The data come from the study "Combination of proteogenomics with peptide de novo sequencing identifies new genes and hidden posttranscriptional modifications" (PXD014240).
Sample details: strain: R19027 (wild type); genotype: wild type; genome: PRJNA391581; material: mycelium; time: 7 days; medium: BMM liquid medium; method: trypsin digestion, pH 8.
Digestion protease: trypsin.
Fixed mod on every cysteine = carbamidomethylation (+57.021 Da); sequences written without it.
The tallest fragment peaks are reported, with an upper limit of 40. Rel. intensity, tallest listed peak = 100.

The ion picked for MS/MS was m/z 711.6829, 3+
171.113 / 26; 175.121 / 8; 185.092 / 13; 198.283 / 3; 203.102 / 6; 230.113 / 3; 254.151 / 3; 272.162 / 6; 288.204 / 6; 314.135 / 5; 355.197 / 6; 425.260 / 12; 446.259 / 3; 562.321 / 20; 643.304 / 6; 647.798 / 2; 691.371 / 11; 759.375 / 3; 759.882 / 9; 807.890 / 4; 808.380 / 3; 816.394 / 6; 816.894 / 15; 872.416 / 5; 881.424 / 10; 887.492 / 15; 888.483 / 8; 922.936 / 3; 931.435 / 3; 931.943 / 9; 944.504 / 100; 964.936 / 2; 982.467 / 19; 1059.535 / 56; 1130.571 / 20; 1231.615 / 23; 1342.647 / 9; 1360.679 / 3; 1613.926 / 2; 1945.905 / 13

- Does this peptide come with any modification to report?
  Yes, this peptide has deamidation on N12.

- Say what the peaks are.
  175.121,y1
288.204,y2
425.260,y3
562.321,y4
691.371,y5
887.492,y7
944.504,y8
1059.535,y9
1130.571,y10
1231.615,y11
759.375,y14²⁺
816.394,y15²⁺
931.435,y17²⁺
171.113,b2
272.162,b3
1342.647,y12-NH3
807.890,y15-NH3²⁺
872.416,y16-NH3²⁺
922.936,y17-NH3²⁺
1945.905,y18-NH3
254.151,b3-H2O
355.197,b4-H2O
185.092,internal TT-H2O
203.102,internal TT
230.113,internal TQ

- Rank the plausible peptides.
  1) AVTTENGTQTAN[Deamidated]GPVEHHIR	confident, 99%